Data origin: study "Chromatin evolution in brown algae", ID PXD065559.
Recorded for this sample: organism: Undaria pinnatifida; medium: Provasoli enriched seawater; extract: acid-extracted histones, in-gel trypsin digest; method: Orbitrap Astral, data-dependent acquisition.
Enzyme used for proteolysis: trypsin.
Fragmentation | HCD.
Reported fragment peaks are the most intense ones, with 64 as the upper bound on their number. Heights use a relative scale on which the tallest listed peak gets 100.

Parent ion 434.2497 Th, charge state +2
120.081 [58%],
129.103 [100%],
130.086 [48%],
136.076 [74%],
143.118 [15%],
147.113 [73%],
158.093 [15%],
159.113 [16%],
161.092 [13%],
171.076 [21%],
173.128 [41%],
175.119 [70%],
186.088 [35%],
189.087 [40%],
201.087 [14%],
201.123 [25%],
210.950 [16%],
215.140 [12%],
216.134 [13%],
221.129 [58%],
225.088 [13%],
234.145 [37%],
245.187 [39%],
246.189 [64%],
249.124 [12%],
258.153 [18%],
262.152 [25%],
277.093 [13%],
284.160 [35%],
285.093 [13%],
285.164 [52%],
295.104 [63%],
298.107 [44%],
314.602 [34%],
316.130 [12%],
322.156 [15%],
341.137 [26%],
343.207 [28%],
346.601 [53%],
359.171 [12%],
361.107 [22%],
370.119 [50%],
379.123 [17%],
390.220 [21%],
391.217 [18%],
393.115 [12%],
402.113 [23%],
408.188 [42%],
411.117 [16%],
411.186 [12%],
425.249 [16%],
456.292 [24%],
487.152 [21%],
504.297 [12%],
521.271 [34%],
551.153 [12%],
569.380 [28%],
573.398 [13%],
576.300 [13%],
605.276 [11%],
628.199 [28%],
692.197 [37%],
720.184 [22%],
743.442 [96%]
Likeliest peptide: [+27.9949]-EHILLSK (prob. 55%); something unlisted (prob. 45%)
Observed mass: 866.485 Da
Peaks accounted for: 147.113 (y1), 234.145 (y2), 573.398 (y5), 295.104 (b2), 408.188 (b3), 521.271 (b4), 129.103 (y1-H2O), 130.086 (y1-NH3), 216.134 (y2-H2O), 277.093 (b2-H2O), 425.249 (precursor-H2O^2+)